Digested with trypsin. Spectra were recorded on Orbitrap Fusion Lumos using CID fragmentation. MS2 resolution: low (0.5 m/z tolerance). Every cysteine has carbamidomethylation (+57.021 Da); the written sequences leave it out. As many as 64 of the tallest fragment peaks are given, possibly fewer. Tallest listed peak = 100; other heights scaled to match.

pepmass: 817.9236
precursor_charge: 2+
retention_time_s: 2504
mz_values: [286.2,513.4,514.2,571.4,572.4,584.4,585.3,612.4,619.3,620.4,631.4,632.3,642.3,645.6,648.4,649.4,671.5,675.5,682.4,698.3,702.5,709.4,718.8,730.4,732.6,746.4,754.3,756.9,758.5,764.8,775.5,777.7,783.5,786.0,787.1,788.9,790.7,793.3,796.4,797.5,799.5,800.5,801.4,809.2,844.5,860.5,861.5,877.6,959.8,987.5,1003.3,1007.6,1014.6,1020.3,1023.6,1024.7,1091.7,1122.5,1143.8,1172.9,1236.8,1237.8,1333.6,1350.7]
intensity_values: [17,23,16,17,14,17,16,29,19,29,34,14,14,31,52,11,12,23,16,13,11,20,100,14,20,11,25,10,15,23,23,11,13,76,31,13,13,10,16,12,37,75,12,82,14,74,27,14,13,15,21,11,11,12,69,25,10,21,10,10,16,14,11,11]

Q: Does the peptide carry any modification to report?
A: Yes, as follows: oxidation on M11.

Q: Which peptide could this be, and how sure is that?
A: VWINVYPDRPM(ox)TK
Posterior probability: 99%

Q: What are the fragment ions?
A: 286.2 -> b2, 513.4 -> b4, 584.4 -> a5, 612.4 -> b5, 631.4 -> y5-NH3, 632.3 -> y5-NH3 13C, 648.4 -> y5, 649.4 -> y5 13C, 675.5 -> y11++, 746.4 -> y6-NH3, 758.5 -> b6-NH3, 775.5 -> b6, 809.2 -> prec-H2O++, 860.5 -> y7, 861.5 -> y7 13C, 987.5 -> b8, 1023.6 -> y8, 1024.7 -> y8 13C, 1143.8 -> b9, 1236.8 -> y10, 1237.8 -> y10 13C